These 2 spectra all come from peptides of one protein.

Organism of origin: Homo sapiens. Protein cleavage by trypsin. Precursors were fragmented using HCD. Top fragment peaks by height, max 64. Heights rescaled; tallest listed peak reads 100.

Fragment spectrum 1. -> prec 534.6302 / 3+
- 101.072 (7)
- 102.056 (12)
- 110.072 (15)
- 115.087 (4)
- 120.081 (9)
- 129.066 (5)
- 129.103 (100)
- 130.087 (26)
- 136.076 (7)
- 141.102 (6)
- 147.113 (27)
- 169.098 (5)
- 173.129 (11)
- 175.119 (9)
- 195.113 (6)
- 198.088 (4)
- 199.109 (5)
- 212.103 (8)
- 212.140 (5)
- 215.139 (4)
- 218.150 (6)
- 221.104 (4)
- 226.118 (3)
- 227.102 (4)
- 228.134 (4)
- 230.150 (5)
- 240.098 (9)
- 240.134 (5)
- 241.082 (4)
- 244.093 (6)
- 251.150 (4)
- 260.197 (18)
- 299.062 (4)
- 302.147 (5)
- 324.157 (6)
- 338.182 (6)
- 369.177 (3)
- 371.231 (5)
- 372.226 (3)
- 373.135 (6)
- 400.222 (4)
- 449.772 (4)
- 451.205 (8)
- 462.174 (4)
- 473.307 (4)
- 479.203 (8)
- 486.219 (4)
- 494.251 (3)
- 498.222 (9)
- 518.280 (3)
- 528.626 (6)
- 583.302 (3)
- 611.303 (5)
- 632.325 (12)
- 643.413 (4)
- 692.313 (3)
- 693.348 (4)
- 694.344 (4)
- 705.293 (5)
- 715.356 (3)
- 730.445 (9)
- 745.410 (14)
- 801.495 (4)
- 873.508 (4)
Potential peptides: {"QEKEITKLNEELK": "very strong, 99%"}
Interpreted peaks: y1 +K = 147.11, y2 +L = 260.20, y4 +EE = 518.28, y5 +N = 632.33, y6 +L = 745.41, y7 +K = 873.51, y1-H2O = 129.10, y1-NH3 = 130.09, y3-H2O = 371.23, b2-H2O = 240.10, b2-NH3 = 241.08, b3-NH3 = 369.18, b4-NH3 = 498.22, b5-NH3 = 611.30, a1 = 101.07, precursor-H2O 3+ = 528.63, int(NEE) = 373.14, int(LNEE) = 486.22, E immonium = 102.06

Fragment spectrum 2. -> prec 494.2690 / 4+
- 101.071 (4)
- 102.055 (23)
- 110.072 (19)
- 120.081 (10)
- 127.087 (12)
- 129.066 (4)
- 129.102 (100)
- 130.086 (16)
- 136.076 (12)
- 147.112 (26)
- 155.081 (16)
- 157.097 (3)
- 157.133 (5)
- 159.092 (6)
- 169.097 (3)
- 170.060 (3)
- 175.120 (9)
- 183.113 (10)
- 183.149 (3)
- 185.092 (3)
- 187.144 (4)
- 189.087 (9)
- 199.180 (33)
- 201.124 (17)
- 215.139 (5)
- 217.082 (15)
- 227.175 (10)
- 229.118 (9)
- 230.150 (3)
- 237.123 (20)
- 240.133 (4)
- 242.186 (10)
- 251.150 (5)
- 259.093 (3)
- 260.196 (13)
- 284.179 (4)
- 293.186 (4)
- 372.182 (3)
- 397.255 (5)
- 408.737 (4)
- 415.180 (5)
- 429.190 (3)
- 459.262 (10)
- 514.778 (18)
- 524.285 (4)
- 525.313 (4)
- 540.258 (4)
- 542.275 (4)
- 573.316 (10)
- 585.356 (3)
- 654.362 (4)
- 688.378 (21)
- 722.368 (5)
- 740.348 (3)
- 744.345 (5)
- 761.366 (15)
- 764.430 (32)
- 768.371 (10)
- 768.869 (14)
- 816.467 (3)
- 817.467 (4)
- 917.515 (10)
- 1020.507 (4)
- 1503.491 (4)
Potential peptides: {"LKEELSEVETKYQHLK": "very strong, 99%"}
Interpreted peaks: y1 +K = 147.11, y2 +L = 260.20, y3 +H = 397.26, y4 +Q = 525.31, y5 +Y = 688.38, y6 +K = 816.47, y6 2+ = 408.74, y7 +T = 917.52, y7 2+ = 459.26, y9 2+ +VE = 573.32, b2 +LK = 242.19, y1-H2O = 129.10, y1-NH3 = 130.09, y8-H2O 2+ = 514.78, int(YQH) = 429.19, Q immonium = 101.07, E immonium = 102.06, H immonium = 110.07, Y immonium = 136.08

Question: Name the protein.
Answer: Early endosome antigen 1 (EEA1, Q15075).

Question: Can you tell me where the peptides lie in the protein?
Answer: LKEELSEVETKYQHLK (377-392), QEKEITKLNEELK (1136-1148).

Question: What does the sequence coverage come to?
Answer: That is 29 of 1411 residues, so 2%.